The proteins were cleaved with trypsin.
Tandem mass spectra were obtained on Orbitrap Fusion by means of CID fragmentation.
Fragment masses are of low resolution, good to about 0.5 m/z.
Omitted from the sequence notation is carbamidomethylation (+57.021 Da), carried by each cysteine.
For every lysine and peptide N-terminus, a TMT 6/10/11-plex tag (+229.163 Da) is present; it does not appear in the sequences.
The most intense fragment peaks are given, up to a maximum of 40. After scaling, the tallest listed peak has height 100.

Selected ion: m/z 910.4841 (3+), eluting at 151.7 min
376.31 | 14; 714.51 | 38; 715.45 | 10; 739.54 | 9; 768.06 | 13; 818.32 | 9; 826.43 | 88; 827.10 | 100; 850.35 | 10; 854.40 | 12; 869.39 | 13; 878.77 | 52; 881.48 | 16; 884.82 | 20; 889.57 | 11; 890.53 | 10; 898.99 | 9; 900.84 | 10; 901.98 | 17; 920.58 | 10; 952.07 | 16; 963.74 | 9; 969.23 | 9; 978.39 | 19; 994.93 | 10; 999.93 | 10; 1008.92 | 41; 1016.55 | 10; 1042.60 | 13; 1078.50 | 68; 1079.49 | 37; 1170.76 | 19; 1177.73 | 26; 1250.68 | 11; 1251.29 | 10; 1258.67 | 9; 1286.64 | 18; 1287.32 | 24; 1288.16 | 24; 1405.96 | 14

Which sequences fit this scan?
CWAQGMDGWRPLQSIPQLK
Confidence: firm, 99%

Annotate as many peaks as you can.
[(826.43, "y12^2"), (1078.50, "b7"), (1008.92, "b15^2"), (714.51, "y4"), (1079.49, "b7 M+1"), (1177.73, "b18^2"), (1170.76, "y18^2"), (978.39, "y15^2"), (952.07, "b14^2"), (376.31, "y1"), (715.45, "y4 M+1"), (969.23, "y15-H2O^2"), (739.54, "b10^2")]